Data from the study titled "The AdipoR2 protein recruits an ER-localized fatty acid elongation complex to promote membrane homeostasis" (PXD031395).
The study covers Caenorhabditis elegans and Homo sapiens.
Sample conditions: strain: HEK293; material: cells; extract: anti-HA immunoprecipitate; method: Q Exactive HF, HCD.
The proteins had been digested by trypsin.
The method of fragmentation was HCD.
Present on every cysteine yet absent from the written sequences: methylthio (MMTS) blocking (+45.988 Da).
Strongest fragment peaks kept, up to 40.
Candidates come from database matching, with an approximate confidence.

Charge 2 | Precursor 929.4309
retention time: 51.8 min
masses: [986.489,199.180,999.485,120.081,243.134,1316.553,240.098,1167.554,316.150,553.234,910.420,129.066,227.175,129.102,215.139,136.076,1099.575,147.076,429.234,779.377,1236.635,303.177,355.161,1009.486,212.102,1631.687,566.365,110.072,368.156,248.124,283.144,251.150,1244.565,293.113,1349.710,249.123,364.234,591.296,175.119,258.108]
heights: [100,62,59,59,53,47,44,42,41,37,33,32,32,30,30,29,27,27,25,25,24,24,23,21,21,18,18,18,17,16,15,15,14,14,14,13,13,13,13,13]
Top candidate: LLSDLCGTVMSTTDVEK
Confidence: high
Mods: only the fixed ones
Theoretical neutral mass: 1856.8570 Da
Matched intensity: 33%
Cleavages seen: 8 of 16
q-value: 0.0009
Protein: Programmed cell death protein 4 (PDCD4, Q53EL6)
Location: 222-238
Taxon: Homo sapiens
Assignments: 591.296: y5, 779.377: y7, 910.420: y8, 1009.486: y9, 1167.554: y11, 1316.553: y12, 1631.687: y15, 227.175: b2, 429.234: b4, 129.102: y1-H2O, 199.180: a2, 316.150: internal-LSD